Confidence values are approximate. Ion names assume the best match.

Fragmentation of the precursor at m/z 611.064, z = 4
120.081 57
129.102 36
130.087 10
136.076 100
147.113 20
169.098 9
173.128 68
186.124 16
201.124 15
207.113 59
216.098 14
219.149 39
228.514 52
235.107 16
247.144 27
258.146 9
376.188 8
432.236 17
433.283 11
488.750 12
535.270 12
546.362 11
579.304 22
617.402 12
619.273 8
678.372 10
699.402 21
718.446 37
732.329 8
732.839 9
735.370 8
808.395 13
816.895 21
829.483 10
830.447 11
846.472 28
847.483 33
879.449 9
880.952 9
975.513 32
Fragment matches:
| m/z | ion |
|---|---|
| 147.113 | y1 |
| 433.283 | y3 |
| 546.362 | y4 |
| 617.402 | y5 |
| 718.446 | y6 |
| 847.483 | y7 |
| 235.107 | b2 |
| 129.102 | y1-H2O |
| 130.087 | y1-NH3 |
| 829.483 | y7-H2O |
| 830.447 | y7-NH3 |
| 678.372 | y12-H2O^2 |
| 732.329 | b13-H2O^2 |
| 207.113 | a2 |
| 216.098 | int. TN |
| 120.081 | Imm-F |
| 136.076 | Imm-Y |
Likeliest peptide: AYTNFDAERDALNIETAIK(cam)TK (0.40)

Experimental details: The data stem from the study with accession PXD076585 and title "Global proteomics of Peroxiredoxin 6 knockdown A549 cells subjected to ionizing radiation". Sample source (organism): Homo sapiens. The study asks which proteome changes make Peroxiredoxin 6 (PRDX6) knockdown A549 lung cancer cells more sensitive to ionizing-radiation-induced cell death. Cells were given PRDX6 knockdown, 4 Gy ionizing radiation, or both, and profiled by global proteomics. Recorded for this sample: strain: A549; material: cells. Proteolysis: trypsin. Mass spectrometer: Orbitrap Exploris 480. Fragmentation method: HCD.